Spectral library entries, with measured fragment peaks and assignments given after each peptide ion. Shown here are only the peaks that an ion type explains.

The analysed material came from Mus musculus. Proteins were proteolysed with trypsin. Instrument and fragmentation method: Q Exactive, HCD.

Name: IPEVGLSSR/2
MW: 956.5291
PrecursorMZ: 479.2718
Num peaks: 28
70.066 81 Imm-P
72.081 19 Imm-V
84.045 8 Imm-E-H2O
86.097 100 Imm-L/I
102.055 7 Imm-E
112.087 2 Imm-R-NH3
143.118 5 GL-CO internal
158.093 2 y1-NH3
171.113 2 GL internal
173.128 6 LS-CO internal
175.119 12 y1
183.113 2 LS-H2O internal
183.149 9 a2
199.108 24 PE-CO internal
201.123 6 LS internal
211.144 9 b2
227.102 44 PE internal
326.171 10 PEV internal
340.187 6 b3
349.183 7 y3
413.723 5 y8-H2O^2+
422.729 82 y8^2+
462.269 4 y4
519.289 30 y5
618.357 39 y6
729.386 3 y7-H2O
747.400 28 y7
844.452 16 y8
Estimated confidence: 0.99

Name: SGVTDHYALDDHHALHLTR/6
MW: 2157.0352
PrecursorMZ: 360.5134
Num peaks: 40
175.119 29 y1
181.109 6 HA-CO internal
201.123 37 VT internal
209.103 16 HA internal
223.156 9 LH-CO internal
225.099 10 DH-CO internal
244.129 7 b3
251.150 14 LH internal
253.093 30 DH internal
259.138 7 y2-NH3
263.658 49 y4^2+
273.135 8 HY-CO internal
275.125 9 HH internal
276.167 43 y2
301.130 10 HY internal
322.188 8 HAL internal
328.855 40 y8^3+
336.130 12 TDH-H2O internal
354.141 28 TDH internal
355.719 12 y6^2+
368.120 9 DDH internal
389.251 100 y3
405.539 35 y10^3+
424.249 49 y7^2+
453.212 7 VTDH internal
492.778 17 y8^2+
505.181 10 DDHH internal
517.205 16 TDHY internal
526.310 46 y4
569.270 7 a6
579.252 11 b6-H2O
597.263 18 b6
607.805 11 y10^2+
639.392 28 y5
664.347 8 y11^2+
699.864 7 y12^2+
700.368 8 y12^2+ 13C
710.431 39 y6
760.330 9 b7
847.492 13 y7
Estimated confidence: 0.99

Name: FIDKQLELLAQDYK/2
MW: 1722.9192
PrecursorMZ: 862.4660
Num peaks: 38
120.081 43 Imm-F
129.103 72 y1-H2O
130.086 9 y1-NH3
136.076 13 Imm-Y
147.113 39 y1
233.165 90 a2
244.093 13 QD internal
244.129 78 DK internal
261.160 27 b2
310.176 100 y2
315.130 26 AQD internal
372.190 15 DKQ internal
376.187 43 b3
425.202 48 y3
485.274 13 b8-H2O^2+
504.283 13 b4
536.242 16 y4-NH3
553.262 22 y4
614.325 42 b5-H2O
615.318 14 b5-NH3
624.298 100 y5
632.344 48 b5
674.881 42 y11^2+
732.396 39 y12^2+
737.384 54 y6
745.428 24 b6
850.458 70 y7
853.959 13 parent-NH3^2+
854.455 15 parent-NH3^2+ 13C
874.479 21 b7
979.509 83 y8
987.554 29 b8
1092.598 96 y9
1171.688 14 b10
1202.650 18 y10-H2O
1203.625 37 y10-NH3
1220.659 75 y10
1463.769 35 y12
Estimated confidence: 0.99

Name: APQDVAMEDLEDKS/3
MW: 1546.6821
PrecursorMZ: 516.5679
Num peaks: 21
141.102 63 a2
169.097 100 b2
234.145 24 y2
341.146 47 PQD internal
349.172 30 y3
358.162 12 EDL internal
412.179 24 b4
440.214 19 PQDV internal
460.204 26 y4-H2O
478.214 33 y4
483.259 17 a5
511.250 48 b5
554.294 13 a6
573.291 15 y5-H2O
582.289 56 b6
591.298 22 y5
706.326 29 y6
713.326 14 b7
730.310 15 y13-NH3^2+
835.370 20 y7
957.397 16 b9
Estimated confidence: 0.99

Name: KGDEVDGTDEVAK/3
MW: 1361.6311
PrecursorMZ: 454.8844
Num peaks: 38
102.056 24 Imm-E
129.103 76 y1-H2O
130.087 32 y1-NH3
131.082 9 GT-CO internal
145.061 7 GD-CO internal
147.113 52 y1
159.077 6 GT internal
173.056 17 GD internal
186.124 6 b2
200.139 8 y2-H2O
201.124 8 y2-NH3
217.082 15 TD internal
218.150 63 y2
245.077 32 DE internal
283.141 10 b3-H2O
301.151 25 b3
302.100 12 GDE internal
317.219 32 y3
344.146 17 DEV internal
351.177 20 y7-H2O^2+
402.199 9 a4
408.691 12 y8-H2O^2+
412.183 31 b4-H2O
413.170 13 b4-NH3
428.248 12 y4-H2O
430.194 100 b4
446.263 28 y4
501.267 15 a5
511.253 15 b5-H2O
529.262 45 b5
561.288 67 y5
644.290 17 b6
662.337 13 y6
701.344 21 y7-H2O
719.357 34 y7
816.374 25 y8-H2O
834.386 24 y8
1028.421 7 b10-H2O
Estimated confidence: 0.99

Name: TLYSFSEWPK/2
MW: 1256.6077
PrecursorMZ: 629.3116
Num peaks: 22
120.081 15 Imm-F
129.102 5 y1-H2O
130.086 2 y1-NH3
136.076 32 Imm-Y
147.113 7 y1
159.092 5 Imm-W
187.144 100 a2
215.139 25 b2
223.107 4 YS-CO internal
226.155 3 y2-H2O
235.109 2 SF internal
244.166 19 y2
251.102 4 YS internal
378.203 2 b3
403.162 2 SEW internal
430.246 10 y3
559.290 2 y4
646.316 6 y5
793.385 8 y6
880.421 16 y7
1025.470 2 y8-H2O
1043.483 23 y8
Estimated confidence: 0.99